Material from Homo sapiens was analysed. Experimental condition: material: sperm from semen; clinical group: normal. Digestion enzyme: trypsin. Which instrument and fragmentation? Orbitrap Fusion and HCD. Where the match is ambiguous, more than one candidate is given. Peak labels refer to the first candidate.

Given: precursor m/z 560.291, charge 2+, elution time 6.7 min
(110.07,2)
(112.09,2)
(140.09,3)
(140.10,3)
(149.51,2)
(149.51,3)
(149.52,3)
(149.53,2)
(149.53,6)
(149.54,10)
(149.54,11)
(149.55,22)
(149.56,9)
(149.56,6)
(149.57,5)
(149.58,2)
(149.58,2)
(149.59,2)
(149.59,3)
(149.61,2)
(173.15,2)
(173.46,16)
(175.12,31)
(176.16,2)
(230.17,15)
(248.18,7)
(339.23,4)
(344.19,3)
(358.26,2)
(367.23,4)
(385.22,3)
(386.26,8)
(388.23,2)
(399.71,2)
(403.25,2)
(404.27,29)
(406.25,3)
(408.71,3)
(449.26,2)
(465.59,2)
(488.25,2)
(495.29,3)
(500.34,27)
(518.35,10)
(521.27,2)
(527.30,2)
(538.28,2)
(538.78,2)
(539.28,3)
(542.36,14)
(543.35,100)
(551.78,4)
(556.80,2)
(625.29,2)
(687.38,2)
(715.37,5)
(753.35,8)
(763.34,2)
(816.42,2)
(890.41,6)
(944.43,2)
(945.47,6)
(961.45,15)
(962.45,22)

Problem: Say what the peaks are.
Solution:
175.12 → y1
625.29 → y5
753.35 → y6
367.23 → b1
495.29 → b2
715.37 → b4
816.42 → b5
408.71 → b5++
945.47 → b6
399.71 → b5-H2O++
339.23 → a1
687.38 → a4
551.78 → p-NH3++
110.07 → imm(H)
112.09 → imm(R-NH3)
230.17 → tag ion

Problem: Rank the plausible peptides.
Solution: (+229.16)-HQGYTER [90%]